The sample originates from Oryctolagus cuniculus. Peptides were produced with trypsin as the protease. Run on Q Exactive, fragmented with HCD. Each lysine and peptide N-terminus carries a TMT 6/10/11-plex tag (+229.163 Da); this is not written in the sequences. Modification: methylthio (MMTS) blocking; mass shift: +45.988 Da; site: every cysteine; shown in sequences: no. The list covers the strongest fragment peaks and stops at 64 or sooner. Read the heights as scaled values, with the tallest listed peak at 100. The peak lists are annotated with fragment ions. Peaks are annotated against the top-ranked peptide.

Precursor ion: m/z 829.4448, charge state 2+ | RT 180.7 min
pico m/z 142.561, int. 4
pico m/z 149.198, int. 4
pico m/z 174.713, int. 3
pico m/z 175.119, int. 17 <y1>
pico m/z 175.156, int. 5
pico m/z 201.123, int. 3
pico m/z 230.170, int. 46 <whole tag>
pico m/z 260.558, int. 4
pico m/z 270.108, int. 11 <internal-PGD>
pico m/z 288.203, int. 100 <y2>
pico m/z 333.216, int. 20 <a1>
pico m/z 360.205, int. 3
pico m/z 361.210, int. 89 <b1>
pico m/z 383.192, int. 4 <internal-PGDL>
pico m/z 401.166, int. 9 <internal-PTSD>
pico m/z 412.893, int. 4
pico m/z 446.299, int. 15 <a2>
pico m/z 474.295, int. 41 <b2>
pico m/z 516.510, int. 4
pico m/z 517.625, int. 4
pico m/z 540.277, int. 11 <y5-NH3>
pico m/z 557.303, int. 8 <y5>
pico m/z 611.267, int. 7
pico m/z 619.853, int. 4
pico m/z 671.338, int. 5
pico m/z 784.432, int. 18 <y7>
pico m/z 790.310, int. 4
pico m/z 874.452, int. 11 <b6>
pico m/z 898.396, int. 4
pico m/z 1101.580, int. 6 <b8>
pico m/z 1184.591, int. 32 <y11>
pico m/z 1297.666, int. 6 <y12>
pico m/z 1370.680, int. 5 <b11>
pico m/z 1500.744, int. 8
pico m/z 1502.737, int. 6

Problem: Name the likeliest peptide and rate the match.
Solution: MIPTSDLNPGDLR (confidence 0.99)

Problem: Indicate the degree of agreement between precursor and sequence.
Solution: Calculated m/z: 829.4427; error: +2.6 ppm.